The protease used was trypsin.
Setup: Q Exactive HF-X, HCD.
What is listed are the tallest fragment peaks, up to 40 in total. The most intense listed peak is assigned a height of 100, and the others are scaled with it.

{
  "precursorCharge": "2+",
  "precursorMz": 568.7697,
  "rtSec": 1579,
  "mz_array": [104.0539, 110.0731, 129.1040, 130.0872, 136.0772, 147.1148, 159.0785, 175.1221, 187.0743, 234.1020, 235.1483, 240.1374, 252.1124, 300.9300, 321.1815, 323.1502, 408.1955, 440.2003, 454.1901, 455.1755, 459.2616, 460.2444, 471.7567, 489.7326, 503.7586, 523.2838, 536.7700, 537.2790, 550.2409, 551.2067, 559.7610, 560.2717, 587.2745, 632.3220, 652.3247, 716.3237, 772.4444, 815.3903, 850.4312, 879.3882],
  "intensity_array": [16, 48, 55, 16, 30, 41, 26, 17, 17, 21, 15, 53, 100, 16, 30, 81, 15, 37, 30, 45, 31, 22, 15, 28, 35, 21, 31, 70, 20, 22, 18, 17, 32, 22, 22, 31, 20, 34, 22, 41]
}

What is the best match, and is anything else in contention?
GTVYEHM[+15.9949]QR (98%)

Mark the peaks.
M immonium (104.0539) | H immonium (110.0731) | Y immonium (136.0772) | b2 (159.0785) | y1 (175.1221) | b3-H2O (240.1374) | y6-CH4SO²⁺ (408.1955) | y6²⁺ (440.2003) | y7²⁺ (489.7326) | y4-CH4SO (523.2838) | prec-CH4SO²⁺ (536.7700) | prec-H2O²⁺ (559.7610) | y4 (587.2745) | y5-CH4SO (652.3247) | y5 (716.3237) | y6-CH4SO (815.3903) | y6 (879.3882)

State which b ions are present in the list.
b2.

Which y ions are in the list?
y1, y4, y5, y6 and y7.

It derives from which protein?
Glycine--tRNA ligase beta subunit (glyS, A0ABS7V3V9, Leuconostoc gelidum), residues 356 to 364 (not unique: other genes encoding it, 1).

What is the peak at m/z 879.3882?
m/z 879.3882 is y6: the last 6 residues (YEHMQR), charge 1+.